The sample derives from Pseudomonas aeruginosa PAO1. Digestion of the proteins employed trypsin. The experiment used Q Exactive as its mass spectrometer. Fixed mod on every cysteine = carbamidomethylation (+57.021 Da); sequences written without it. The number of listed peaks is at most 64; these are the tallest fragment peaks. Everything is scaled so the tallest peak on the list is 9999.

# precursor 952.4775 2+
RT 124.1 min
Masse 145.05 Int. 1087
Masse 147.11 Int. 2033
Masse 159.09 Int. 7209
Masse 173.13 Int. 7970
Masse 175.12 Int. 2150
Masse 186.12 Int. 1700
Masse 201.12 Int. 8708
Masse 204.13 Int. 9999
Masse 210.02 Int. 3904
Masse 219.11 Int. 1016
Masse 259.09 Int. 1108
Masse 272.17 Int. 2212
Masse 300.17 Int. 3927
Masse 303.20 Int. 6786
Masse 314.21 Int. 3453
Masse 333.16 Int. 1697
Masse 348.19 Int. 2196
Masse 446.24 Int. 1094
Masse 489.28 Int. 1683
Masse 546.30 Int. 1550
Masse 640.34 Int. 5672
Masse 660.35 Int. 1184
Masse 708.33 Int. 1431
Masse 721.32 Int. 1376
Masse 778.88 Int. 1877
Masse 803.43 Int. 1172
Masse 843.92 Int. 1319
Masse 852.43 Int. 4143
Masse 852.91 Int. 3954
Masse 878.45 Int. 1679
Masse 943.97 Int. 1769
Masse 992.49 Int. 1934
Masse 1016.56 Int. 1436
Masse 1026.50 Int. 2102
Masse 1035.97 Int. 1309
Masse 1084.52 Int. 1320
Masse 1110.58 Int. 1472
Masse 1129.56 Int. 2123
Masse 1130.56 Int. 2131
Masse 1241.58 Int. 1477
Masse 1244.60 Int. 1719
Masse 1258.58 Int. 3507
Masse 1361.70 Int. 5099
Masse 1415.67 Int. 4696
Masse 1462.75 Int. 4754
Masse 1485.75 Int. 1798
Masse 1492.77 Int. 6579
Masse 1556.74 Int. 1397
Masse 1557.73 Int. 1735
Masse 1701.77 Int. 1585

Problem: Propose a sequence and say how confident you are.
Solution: TVFANLEHNFANGWVGK
Match confidence: 99%

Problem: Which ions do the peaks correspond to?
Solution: 147.11: y1+ | 159.09: imm(W) | 173.13: a2+ | 186.12: y2-H2O+ | 201.12: b2+ | 204.13: y2+ | 219.11: int(FA) | 303.20: y3+ | 333.16: int(FAN) | 348.19: b3+ | 446.24: int(FANL) | 489.28: y4+ | 546.30: y5+ | 660.35: y6+ | 708.33: b13++ | 778.88: y14++ | 852.43: y15++ | 878.45: y8+ | 943.97: precursor-NH3++ | 992.49: y9+ | 1026.50: b9+ | 1129.56: y10+ | 1130.56: y10+ isotope | 1241.58: y11-NH3+ | 1244.60: b11+ | 1258.58: y11+ | 1415.67: b13+ | 1485.75: y13+ | 1556.74: y14+

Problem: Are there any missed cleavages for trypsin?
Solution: No missed sites.

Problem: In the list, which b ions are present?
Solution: b2, b3, b9, b11 and b13.

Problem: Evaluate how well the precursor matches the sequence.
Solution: We calculate m/z 952.4761, so the error is +1.5 ppm.

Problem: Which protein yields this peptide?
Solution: Ferripyoverdine receptor (fpvA, P48632), residues 397 to 413.